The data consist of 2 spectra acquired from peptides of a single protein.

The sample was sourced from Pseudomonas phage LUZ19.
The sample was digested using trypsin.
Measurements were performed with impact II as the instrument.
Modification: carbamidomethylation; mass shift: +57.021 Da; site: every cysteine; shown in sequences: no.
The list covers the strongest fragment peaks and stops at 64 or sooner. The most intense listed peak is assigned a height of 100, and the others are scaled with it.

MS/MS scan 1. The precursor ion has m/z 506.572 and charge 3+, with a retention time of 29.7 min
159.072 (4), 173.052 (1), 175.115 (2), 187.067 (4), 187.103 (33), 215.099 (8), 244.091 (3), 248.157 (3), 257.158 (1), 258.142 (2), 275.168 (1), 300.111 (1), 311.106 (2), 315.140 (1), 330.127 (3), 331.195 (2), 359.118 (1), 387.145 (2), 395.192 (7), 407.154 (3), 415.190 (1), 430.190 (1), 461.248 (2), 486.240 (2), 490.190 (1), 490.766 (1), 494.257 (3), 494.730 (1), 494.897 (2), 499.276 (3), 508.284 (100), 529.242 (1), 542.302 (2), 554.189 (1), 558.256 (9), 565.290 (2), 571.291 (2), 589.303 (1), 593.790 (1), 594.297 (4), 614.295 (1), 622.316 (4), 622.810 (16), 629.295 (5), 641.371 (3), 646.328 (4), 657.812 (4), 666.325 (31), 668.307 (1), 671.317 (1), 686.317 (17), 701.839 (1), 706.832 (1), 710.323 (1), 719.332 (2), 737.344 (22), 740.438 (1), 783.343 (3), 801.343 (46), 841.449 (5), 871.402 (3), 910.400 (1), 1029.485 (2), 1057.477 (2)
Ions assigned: {"y2 +QK": 275.168, "y3 +W": 461.248, "y4 +Q": 589.303, "y5 +G": 646.328, "y10^2+": 594.297, "y11^2+ +G": 622.810, "y12^2+ +S": 666.325, "y13^2+ +A": 701.839, "b11": 1057.477, "b11^2+": 529.242, "b13^2+ +WQ": 686.317, "y2-H2O": 257.158, "y2-NH3": 258.142, "y5-NH3": 629.295, "y11-NH3^2+": 614.295, "y12-NH3^2+": 657.812}
ID: DASGGNVRDGQWQK
Confidence in the match: near certain

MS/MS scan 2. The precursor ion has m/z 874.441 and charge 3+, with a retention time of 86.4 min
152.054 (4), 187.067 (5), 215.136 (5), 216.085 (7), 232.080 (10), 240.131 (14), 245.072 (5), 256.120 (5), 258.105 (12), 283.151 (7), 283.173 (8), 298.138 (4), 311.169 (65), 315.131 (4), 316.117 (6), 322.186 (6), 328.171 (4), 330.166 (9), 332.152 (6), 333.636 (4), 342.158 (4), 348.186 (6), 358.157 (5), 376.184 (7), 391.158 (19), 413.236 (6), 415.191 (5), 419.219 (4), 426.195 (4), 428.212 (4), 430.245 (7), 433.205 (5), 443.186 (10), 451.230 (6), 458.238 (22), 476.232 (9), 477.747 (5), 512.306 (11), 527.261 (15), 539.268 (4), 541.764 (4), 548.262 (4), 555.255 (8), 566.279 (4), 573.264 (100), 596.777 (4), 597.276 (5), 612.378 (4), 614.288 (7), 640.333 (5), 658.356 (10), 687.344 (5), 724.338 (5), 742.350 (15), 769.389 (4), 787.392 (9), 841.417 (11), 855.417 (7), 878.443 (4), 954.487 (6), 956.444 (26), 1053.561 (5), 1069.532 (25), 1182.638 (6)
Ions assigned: {"y2 +FR": 322.186, "y3 +E": 451.230, "y4 +Y": 614.288, "y6 +VQ": 841.417, "y7 +D": 956.444, "y8 +L": 1069.532, "b3 +DAA": 258.105, "b4 +G": 315.131, "b5 +Q": 443.186, "b9": 855.417, "b10 +V": 954.487, "b11 +V": 1053.561, "y4-NH3": 597.276, "b8-H2O": 724.338, "a5": 415.191, "internal PTTL": 413.236, "internal QPTT": 428.212, "internal PTTLV": 512.306}
ID: DAAGQPTTLVVAADEILDVQYEFR
Confidence in the match: near certain

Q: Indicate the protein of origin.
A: Tail fibre protein (gp40, A9J7D0).

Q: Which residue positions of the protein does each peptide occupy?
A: DAAGQPTTLVVAADEILDVQYEFR (144-167), DASGGNVRDGQWQK (218-231).

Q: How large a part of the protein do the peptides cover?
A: 38 of 301 residues covered (13%).